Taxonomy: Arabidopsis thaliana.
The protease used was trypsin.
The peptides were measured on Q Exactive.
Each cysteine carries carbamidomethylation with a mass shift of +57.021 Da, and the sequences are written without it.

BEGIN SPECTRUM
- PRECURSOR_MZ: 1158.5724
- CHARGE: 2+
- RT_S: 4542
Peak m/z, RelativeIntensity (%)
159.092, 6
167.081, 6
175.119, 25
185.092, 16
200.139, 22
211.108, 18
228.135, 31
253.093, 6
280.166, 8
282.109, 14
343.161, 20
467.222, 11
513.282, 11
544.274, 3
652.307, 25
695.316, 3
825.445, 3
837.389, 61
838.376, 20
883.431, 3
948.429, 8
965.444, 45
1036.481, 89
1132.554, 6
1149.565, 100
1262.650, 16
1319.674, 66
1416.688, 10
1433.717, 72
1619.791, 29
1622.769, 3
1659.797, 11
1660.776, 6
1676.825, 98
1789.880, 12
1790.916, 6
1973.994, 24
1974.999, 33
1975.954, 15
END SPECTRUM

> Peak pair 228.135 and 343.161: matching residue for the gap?
Observed 115.026, residue mass 115.027, matched to aspartate (D).

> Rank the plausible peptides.
NLDPSLGWNGILAQGQGQYER
Probability: 99%

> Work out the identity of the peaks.
159.092  immonium W
167.081  internal-PS-H2O
175.119  y1
185.092  internal-PS
200.139  a2
211.108  b2-NH3
228.135  b2
343.161  b3
467.222  y3
652.307  y5
837.389  y7
883.431  b8
965.444  y8
1036.481  y9
1149.565  y10
1262.650  y11
1319.674  y12
1416.688  y13-NH3
1433.717  y13
1619.791  y14
1659.797  y15-NH3
1676.825  y15
1973.994  y18
1974.999  y18 isotope

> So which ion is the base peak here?
The signal at m/z 1149.565 is annotated y10: the last 10 residues (LAQGQGQYER), charge 1+.